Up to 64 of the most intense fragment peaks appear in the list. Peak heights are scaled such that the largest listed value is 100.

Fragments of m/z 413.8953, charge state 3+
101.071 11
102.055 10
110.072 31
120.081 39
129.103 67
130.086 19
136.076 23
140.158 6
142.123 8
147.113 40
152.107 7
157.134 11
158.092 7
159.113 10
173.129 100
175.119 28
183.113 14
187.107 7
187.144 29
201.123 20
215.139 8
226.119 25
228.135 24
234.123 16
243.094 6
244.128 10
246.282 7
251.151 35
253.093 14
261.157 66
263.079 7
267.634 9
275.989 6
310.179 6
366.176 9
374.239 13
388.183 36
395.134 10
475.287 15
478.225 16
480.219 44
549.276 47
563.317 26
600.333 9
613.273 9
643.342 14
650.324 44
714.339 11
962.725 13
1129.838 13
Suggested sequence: LHDNVSVTLNK, firm, 99%
Monoisotopic mass: 1238.6619 Da
Error: +1.7 ppm
Explained intensity: 33%
Bond coverage: 7 of 10
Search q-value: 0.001
Residues whose order the peaks leave open: L1-H2, V5-V7
Peaks accounted for:
147.11  y1+
261.16  y2+
374.24  y3+
475.29  y4+
251.15  b2+
366.18  b3+
480.22  b4+
129.10  y1-H2O+
130.09  y1-NH3+
244.13  y2-NH3+
110.07  imm H

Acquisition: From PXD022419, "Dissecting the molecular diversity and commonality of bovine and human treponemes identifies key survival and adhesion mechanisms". Protease used: trypsin. MS/MS acquired on Q Exactive.